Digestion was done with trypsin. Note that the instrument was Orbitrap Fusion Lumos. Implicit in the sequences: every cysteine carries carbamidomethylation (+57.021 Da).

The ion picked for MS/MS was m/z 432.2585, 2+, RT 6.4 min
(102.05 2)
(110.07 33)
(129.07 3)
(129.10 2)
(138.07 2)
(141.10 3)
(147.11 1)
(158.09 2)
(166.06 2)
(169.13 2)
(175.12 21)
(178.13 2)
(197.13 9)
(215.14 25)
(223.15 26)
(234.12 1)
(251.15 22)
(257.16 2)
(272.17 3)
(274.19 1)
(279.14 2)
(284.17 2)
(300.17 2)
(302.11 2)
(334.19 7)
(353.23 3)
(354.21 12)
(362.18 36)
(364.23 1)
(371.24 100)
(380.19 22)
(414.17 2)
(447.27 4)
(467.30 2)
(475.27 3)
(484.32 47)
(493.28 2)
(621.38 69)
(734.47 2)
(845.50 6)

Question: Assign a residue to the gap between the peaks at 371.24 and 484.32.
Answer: The gap equals 113.08 and corresponds to leucine or isoleucine (L/I), which has a residue mass of 113.08.

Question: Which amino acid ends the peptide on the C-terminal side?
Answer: R, that is, arginine.

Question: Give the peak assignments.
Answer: y1 = 175.12, y2 = 274.19, y3 = 371.24, y4 = 484.32, y5 = 621.38, y6 = 734.47, b3 = 380.19, b4 = 493.28, y1-NH3 = 158.09, y2-NH3 = 257.16, y3-H2O = 353.23, y3-NH3 = 354.21, y4-NH3 = 467.30, b3-H2O = 362.18, b4-H2O = 475.27, a1 = 102.05, a2 = 215.14, internal PV-CO = 169.13, internal PV = 197.13, internal IH-CO = 223.15, internal IH = 251.15, internal IHI = 364.23, internal HIPV = 447.27, H immonium = 110.07

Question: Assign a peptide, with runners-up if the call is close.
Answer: EIHIPVR
Estimated confidence: 0.99

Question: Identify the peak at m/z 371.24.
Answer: The m/z 371.24 peak is y3, meaning the last 3 residues (PVR), charge 1+.

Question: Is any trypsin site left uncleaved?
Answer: No missed sites.

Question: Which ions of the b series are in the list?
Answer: b3 and b4.